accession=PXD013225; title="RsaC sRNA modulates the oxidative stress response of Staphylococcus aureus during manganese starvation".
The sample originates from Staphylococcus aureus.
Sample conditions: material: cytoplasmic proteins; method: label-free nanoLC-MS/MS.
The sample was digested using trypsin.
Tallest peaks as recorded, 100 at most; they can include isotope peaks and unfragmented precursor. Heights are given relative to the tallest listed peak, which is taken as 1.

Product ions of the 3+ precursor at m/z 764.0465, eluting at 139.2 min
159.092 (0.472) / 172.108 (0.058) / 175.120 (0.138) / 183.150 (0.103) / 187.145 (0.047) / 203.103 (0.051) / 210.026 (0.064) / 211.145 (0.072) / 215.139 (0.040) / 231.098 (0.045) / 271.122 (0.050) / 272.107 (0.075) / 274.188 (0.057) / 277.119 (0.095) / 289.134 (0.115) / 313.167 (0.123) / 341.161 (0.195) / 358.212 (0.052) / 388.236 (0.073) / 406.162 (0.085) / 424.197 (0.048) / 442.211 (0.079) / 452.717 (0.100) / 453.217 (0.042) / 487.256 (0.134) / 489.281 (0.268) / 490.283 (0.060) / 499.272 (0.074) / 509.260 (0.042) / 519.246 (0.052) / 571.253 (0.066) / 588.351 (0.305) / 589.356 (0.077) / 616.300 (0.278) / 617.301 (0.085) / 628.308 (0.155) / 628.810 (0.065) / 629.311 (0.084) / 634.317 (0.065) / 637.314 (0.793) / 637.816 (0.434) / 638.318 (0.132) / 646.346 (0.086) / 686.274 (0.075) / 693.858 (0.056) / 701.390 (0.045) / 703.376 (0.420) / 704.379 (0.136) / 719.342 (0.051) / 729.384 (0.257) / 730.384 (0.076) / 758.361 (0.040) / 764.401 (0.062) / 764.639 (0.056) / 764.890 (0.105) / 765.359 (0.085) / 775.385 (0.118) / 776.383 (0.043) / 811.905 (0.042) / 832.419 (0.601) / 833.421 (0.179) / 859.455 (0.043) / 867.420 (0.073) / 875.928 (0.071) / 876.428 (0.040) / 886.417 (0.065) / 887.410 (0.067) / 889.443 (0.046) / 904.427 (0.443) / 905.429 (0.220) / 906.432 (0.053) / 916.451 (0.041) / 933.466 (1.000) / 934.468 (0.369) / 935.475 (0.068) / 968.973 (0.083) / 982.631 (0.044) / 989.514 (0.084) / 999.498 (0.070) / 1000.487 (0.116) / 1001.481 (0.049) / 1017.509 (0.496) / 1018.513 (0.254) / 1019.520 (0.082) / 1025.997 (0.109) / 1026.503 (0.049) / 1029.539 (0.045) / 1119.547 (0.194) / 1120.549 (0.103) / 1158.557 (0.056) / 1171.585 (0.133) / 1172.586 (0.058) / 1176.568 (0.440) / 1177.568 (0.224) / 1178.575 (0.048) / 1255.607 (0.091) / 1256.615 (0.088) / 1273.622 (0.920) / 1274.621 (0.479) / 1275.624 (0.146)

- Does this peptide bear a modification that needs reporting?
  Yes, modified as follows: carbamidomethylation on C1.

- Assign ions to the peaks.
  m/z 159.092: Imm-W
m/z 175.120: y1
m/z 183.150: PI-CO internal
m/z 203.103: TE-CO internal
m/z 211.145: PI internal
m/z 231.098: TE internal
m/z 271.122: b2-H2O
m/z 272.107: b2-NH3
m/z 274.188: y2
m/z 277.119: FE internal
m/z 289.134: b2
m/z 341.161: PGW internal
m/z 358.212: PIF internal
m/z 388.236: y3
m/z 406.162: FEE internal
m/z 442.211: PGWT internal
m/z 452.717: b7²⁺
m/z 453.217: b7²⁺ isotope
m/z 487.256: PIFE internal
m/z 489.281: y4
m/z 490.283: y4 isotope
m/z 499.272: b4
m/z 509.260: b8²⁺
m/z 519.246: IFEE internal
m/z 571.253: PGWTE internal
m/z 588.351: y5
m/z 589.356: y5 isotope
m/z 616.300: PIFEE internal
m/z 617.301: PIFEE internal isotope
m/z 628.308: y11-H2O²⁺
m/z 628.810: y11-H2O²⁺ isotope
m/z 629.311: y11-H2O²⁺ 2nd isotope
m/z 637.314: y11²⁺
m/z 637.816: y11²⁺ isotope
m/z 638.318: y11²⁺ 2nd isotope
m/z 646.346: b5
m/z 693.858: y12²⁺
m/z 703.376: y6
m/z 704.379: y6 isotope
m/z 729.384: PIFEEL internal
m/z 730.384: PIFEEL internal isotope
m/z 775.385: b6
m/z 776.383: b6 isotope
m/z 832.419: y7
m/z 833.421: y7 isotope
m/z 876.428: a7
m/z 886.417: b7-H2O
m/z 904.427: b7
m/z 905.429: b7 isotope
m/z 906.432: b7 2nd isotope
m/z 933.466: y8
m/z 934.468: y8 isotope
m/z 935.475: y8 2nd isotope
m/z 989.514: a8
m/z 999.498: b8-H2O
m/z 1000.487: b8-NH3
m/z 1017.509: b8
m/z 1018.513: b8 isotope
m/z 1019.520: b8 2nd isotope
m/z 1119.547: y9
m/z 1120.549: y9 isotope
m/z 1158.557: y10-H2O
m/z 1171.585: b10
m/z 1172.586: b10 isotope
m/z 1176.568: y10
m/z 1177.568: y10 isotope
m/z 1178.575: y10 2nd isotope
m/z 1255.607: y11-H2O
m/z 1256.615: y11-H2O isotope
m/z 1273.622: y11
m/z 1274.621: y11 isotope
m/z 1275.624: y11 2nd isotope

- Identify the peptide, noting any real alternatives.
  C(+57.02)KPIFEELPGWTEDVTNVR [confident]